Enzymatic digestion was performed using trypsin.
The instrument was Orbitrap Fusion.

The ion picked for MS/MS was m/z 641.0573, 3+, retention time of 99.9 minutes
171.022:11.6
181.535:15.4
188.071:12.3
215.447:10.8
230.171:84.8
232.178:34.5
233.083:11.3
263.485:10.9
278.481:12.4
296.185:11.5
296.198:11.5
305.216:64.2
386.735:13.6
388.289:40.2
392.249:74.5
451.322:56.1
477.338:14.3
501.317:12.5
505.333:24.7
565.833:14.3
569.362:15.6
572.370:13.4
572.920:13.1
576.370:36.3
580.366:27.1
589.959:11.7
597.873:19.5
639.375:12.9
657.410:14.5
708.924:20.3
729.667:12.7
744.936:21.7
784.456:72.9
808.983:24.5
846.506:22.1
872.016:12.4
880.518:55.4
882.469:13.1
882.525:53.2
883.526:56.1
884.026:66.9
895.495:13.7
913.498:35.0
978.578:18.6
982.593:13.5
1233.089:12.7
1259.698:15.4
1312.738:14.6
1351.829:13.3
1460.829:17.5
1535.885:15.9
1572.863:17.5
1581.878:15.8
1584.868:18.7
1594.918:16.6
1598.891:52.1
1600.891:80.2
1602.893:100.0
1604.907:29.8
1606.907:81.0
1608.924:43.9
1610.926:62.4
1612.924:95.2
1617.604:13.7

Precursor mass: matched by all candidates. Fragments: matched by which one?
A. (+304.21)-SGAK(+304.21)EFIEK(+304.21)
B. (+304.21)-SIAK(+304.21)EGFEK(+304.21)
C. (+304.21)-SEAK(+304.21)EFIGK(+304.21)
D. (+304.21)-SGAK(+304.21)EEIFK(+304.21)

The answer is B.

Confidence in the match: firm
Marked peaks:
m/z 451.322: y1
m/z 580.366: y2
m/z 784.456: y4
m/z 913.498: y5
m/z 708.924: y7++
m/z 392.249: b1
m/z 505.333: b2
m/z 576.370: b3
m/z 569.362: b5++
m/z 597.873: b6++
m/z 895.495: y5-H2O
m/z 477.338: a2
m/z 305.216: cleaved tag